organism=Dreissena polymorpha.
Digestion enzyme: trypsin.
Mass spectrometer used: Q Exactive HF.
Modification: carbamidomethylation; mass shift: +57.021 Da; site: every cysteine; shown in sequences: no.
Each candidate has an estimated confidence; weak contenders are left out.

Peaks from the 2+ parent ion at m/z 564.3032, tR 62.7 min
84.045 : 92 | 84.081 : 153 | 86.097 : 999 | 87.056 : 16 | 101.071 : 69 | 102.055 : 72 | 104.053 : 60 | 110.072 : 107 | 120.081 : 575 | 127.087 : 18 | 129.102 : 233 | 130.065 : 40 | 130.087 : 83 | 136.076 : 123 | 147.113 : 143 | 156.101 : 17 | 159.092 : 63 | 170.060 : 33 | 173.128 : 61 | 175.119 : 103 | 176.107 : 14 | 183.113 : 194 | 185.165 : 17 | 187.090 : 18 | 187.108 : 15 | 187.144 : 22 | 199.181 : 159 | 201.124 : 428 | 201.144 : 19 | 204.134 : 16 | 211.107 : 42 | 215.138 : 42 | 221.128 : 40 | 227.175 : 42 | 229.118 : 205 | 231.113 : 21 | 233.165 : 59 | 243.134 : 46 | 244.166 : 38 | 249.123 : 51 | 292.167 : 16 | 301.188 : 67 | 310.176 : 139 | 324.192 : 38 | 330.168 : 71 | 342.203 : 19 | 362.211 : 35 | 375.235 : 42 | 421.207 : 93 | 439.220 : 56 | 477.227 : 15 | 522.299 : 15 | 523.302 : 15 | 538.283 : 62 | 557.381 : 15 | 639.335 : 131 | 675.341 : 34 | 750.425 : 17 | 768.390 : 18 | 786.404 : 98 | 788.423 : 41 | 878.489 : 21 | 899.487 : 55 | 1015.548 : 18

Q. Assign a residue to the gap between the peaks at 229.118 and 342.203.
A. The observed gap, 113.085, agrees with the residue mass of leucine or isoleucine (L/I), 113.084.

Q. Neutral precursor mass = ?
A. Subtract 1.00728 from the m/z and multiply the result by 2: 1126.592 Da.

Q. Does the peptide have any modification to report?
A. No, there is none to report.

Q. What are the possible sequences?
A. EVLFTVEYK
Probability correct: 99%
Runners-up: none in contention

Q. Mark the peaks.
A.
immonium E-H2O	84.045
immonium K-NH3	84.081
immonium L/I	86.097
a1	102.055
immonium F	120.081
y1-H2O	129.102
y1-NH3	130.087
immonium Y	136.076
y1	147.113
a2	201.124
b2-H2O	211.107
internal-FT-CO	221.128
b2	229.118
internal-FT-H2O	231.113
internal-FT	249.123
y2-H2O	292.167
y2	310.176
b3-H2O	324.192
internal-TVE	330.168
b3	342.203
internal-LFT	362.211
y3-H2O	421.207
y3	439.220
y4	538.283
y5	639.335
y6-H2O	768.390
y6	786.404
y7	899.487